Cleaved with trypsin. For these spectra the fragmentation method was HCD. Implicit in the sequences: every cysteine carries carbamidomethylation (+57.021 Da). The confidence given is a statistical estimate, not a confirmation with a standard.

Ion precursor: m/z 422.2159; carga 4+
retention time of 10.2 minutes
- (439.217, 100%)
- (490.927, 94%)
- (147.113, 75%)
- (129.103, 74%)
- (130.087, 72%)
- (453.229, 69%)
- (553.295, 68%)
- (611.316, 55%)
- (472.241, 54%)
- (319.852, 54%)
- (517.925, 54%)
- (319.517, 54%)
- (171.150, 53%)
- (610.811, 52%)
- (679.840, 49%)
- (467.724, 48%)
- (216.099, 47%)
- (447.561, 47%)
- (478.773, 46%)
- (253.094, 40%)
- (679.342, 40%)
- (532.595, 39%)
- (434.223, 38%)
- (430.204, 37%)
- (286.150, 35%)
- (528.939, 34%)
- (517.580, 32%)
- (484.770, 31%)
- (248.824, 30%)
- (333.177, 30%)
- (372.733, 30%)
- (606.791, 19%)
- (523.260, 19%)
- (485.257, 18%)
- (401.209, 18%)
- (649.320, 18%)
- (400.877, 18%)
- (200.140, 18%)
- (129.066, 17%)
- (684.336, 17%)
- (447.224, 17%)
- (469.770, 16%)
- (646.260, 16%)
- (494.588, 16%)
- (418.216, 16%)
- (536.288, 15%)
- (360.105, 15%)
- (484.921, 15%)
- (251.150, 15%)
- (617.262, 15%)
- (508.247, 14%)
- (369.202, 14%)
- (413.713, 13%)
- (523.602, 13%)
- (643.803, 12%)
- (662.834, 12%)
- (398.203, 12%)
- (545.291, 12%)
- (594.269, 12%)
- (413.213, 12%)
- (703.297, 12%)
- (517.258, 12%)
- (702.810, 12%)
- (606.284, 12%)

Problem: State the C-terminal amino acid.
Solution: That is lysine (K).

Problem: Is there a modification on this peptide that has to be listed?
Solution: No modifications to list.

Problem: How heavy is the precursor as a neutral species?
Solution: The neutral mass is 1684.834 Da, from (m/z − 1.00728) × 4.

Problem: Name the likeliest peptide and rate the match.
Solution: {"TNLHDHQRIHTGEK": "high"}

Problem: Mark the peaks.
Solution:
129.103 y(1)-H2O
130.087 y(1)-NH3
147.113 y(1)
216.099 b(2)
286.150 y(5)^2
333.177 y(3)
369.202 y(9)^3
418.216 b(10)^3
434.223 y(4)
453.229 y(11)^3
484.770 y(8)^2
490.927 y(12)^3
528.939 y(13)^3
553.295 y(9)^2
610.811 y(10)^2
611.316 y(10)^2+i
679.342 y(11)^2
679.840 y(11)^2+i

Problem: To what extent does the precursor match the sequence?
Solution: m/z calculated: 422.2171. Resulting error: -2.9 ppm.

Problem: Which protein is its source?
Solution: Zinc finger protein 90 homolog (ZFP90, Q8TF47), residues 594 to 607.

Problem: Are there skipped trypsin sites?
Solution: The chain stayed uncut after R8, which makes 1.

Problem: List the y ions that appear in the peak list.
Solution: y1, y3, y4, y5, y8, y9, y10, y11, y12 and y13.